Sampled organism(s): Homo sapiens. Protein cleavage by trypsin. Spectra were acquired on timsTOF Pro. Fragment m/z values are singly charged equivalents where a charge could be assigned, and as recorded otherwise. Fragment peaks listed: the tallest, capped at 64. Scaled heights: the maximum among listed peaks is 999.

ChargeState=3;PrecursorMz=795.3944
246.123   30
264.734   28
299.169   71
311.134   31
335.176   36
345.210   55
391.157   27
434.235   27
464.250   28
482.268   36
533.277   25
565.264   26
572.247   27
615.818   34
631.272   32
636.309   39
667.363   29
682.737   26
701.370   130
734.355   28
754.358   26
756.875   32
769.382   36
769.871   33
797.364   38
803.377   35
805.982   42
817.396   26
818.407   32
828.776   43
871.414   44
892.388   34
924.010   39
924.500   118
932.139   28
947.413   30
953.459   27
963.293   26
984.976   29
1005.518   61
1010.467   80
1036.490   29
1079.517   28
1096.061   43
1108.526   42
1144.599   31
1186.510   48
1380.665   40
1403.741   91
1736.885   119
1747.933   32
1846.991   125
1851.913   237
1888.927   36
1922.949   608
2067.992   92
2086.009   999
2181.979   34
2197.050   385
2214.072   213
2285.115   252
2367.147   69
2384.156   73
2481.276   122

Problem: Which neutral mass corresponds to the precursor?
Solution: Computed: 2383.161 Da. Method: (m/z − 1.00728) × 3.

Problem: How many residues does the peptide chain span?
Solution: Peptide length = 20 residues.

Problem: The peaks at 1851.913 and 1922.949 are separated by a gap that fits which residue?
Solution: Observed difference: 71.036. Matching residue: alanine (A). Residue mass: 71.037.

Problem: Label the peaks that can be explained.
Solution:
  345.210 y3 +PTK
  482.268 y4 +H
  1380.665 y11
  1736.885 y14 +TVR
  1851.913 y15 +D
  1922.949 y16 +A
  2086.009 y17 +Y
  2214.072 y18 +Q
  2285.115 y19 +A
  299.169 b3 +VAQ
  533.277 b5 +YA
  615.818 b11(2+)
  953.459 y16-NH3(2+)
  2067.992 y17-H2O
  2197.050 y18-NH3
  631.272 b6-NH3

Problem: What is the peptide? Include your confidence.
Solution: {"VAQYADTVRPEFYFNTHPTK": "secure"}

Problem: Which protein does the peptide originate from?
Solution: Collagen alpha-3(VI) chain (COL6A3, P12111), residues 486 to 505.

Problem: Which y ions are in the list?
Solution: y3, y4, y11, y14, y15, y16, y17, y18 and y19.

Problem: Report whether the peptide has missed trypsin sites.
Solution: There are none.